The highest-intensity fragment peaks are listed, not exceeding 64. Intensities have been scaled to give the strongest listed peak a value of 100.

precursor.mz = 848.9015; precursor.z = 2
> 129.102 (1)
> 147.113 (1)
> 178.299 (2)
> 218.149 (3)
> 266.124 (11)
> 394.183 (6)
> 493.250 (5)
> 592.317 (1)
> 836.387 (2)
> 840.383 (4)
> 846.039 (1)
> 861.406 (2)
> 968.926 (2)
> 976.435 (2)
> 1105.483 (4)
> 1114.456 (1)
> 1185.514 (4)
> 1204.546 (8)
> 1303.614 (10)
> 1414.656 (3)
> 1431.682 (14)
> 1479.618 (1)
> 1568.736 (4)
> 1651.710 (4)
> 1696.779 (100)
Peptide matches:
* (cam)-AHQVVEDGYEFFAK: 0.55
* AH(cam)QVVEDGYEFFAK: 0.30
* something else: 0.15
These differ only in where the modification sits.
Neutral mass: 1695.788 Da
Labelled peaks, taking the likeliest candidate: 147.113 [y1 +K]; 218.149 [y2 +A]; 861.406 [y7]; 976.435 [y8 +D]; 1105.483 [y9 +E]; 1204.546 [y10 +V]; 1303.614 [y11 +V]; 1431.682 [y12 +Q]; 1568.736 [y13 +H]; 266.124 [b2 +(cam)-AH]; 394.183 [b3 +Q]; 493.250 [b4 +V]; 592.317 [b5 +V]; 836.387 [b7 +ED]; 1185.514 [b10 +GYE]; 129.102 [y1-H2O]; 1414.656 [y12-NH3]; 840.383 [precursor-NH3++]

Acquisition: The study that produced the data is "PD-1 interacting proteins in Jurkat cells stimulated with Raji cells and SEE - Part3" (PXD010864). The sample analysed here came from Homo sapiens. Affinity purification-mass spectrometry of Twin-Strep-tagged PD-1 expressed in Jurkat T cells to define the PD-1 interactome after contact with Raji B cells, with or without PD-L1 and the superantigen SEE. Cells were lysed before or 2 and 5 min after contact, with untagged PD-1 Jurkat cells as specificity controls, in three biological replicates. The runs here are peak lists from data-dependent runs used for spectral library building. Sample details: strain: Jurkat T cells with Raji B cells; material: cell lysate; extract: Strep-Tactin affinity purification of PD-1 complexes. Proteins were proteolysed with trypsin. Spectra were acquired on Orbitrap Fusion Lumos. The software merged each recognised isotope cluster into one peak at charge 1.